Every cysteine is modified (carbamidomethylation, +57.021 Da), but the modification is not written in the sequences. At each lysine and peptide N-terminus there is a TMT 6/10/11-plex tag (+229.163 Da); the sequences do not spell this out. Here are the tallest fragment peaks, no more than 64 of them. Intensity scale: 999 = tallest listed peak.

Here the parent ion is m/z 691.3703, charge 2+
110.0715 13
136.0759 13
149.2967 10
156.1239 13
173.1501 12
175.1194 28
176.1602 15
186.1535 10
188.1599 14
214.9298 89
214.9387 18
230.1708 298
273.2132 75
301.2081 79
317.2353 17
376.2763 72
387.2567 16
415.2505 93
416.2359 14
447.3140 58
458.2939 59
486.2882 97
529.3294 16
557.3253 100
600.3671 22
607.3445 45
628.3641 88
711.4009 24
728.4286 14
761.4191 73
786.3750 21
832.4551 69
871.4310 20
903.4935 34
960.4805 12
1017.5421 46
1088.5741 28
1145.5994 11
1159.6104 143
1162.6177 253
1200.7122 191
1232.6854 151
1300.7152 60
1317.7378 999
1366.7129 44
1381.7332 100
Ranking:
  ANAAAM[+15.9949]CAK: 0.99
Elemental formula: C51[13C]8H102N14[15N]2O17S2 | Theoretical neutral mass: 1380.7259 Da | Intensity explained: 40% | Cleavages seen: 8 of 8 | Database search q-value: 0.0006
Explained peaks: 230.1708 is tag ion; 273.2132 is a_1; 301.2081 is b_1; 376.2763 is y_1; 387.2567 is a_2; 415.2505 is b_2; 447.3140 is y_2; 458.2939 is a_3; 486.2882 is b_3; 529.3294 is a_4; 557.3253 is b_4; 600.3671 is a_5; 607.3445 is y_3; 628.3641 is b_5; 711.4009 is b_6-64; 761.4191 is y_5-64; 832.4551 is y_6-64; 871.4310 is b_7-64; 903.4935 is y_7-64; 1017.5421 is y_8-64; 1381.7332 is prec

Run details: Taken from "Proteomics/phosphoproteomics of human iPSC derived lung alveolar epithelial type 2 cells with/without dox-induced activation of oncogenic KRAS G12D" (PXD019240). Species of origin: Homo sapiens. Digestion enzyme: trypsin. Acquired on Q Exactive HF-X. Peaks come from MaxQuant's processed lists, in which most multiply charged fragments are given as 1+.